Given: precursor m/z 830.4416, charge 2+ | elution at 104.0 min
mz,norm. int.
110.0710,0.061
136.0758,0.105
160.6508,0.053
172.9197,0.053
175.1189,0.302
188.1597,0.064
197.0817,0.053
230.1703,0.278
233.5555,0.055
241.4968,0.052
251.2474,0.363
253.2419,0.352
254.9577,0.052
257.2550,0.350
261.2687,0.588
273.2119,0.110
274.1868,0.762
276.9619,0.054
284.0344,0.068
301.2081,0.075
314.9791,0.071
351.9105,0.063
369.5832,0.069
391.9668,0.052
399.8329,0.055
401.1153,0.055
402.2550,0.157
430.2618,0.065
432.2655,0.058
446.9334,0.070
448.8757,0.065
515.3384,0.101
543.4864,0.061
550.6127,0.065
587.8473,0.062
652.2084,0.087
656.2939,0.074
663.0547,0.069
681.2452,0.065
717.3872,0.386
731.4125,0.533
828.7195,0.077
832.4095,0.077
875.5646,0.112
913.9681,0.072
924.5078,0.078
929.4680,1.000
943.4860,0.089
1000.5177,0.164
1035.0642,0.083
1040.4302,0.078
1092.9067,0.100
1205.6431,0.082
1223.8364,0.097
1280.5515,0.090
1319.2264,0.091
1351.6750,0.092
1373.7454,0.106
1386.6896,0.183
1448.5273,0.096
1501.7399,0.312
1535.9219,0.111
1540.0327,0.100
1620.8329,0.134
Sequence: (tmt)-ATLTDPN(deam)GATVDVR - 99%
PTMs: a TMT 6/10/11-plex tag on the N-terminus and deamidation on N7 | Explained intensity: 44% | Backbone bonds with an ion: 9 of 13 | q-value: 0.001 | Residues the ladder does not order: T4-D5, A9-D12
Marked peaks:
y9 929.4680
y2 274.1868
b5 731.4125
y7 717.3872
y1 175.1189
intact tag 230.1703
b12 1386.6896
b8 1000.5177
b2 402.2550
a1 273.2119
b3 515.3384
b7 943.4860
y8 832.4095
b1 301.2081

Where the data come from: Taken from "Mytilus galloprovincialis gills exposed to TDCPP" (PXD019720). Source organism: Mytilus galloprovincialis. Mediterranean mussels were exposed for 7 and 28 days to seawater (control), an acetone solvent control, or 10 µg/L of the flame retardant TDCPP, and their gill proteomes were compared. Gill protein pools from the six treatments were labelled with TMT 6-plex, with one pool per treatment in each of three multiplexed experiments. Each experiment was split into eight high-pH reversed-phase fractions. Protein cleavage by trypsin. Measurements were performed with LTQ Orbitrap Elite as the instrument.